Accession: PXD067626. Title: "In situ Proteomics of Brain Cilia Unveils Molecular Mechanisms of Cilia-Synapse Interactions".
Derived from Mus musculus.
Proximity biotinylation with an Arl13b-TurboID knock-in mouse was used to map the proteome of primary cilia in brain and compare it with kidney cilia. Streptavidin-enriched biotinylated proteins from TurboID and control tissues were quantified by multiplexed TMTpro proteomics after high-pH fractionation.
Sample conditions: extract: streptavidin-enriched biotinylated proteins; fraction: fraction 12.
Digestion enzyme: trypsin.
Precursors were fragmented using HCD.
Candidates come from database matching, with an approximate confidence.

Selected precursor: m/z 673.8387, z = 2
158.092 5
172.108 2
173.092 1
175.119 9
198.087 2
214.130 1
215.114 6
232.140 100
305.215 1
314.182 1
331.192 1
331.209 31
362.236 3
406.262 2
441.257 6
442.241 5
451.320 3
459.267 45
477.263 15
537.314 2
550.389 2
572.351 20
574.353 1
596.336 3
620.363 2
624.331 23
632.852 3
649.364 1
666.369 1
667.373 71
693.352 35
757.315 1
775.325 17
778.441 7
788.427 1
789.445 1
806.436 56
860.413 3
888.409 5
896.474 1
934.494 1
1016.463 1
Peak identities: 175.12 -> y1; 232.14 -> y2; 331.21 -> y3; 459.27 -> y4; 572.35 -> y5; 362.24 -> b1; 477.26 -> b2; 624.33 -> b3; 775.33 -> b4; 888.41 -> b5; 1016.46 -> b6; 158.09 -> y1-NH3; 214.13 -> y2-H2O; 215.11 -> y2-NH3; 314.18 -> y3-NH3; 441.26 -> y4-H2O; 442.24 -> y4-NH3; 757.32 -> b4-H2O; 596.34 -> a3; 860.41 -> a5; 305.22 -> tag ion
Possible sequences:
1. (tmtpro)-GDFC(triox)IQVGR (prob. 0.90)
PTMs: a TMTpro tag on the N-terminus and trioxidation on C4
Monoisotopic mass: 1345.6621 Da
Precursor error: +0.6 ppm
Intensity explained: 61%
Measured neutral mass: 1345.663 Da
Stretches of unproven order: none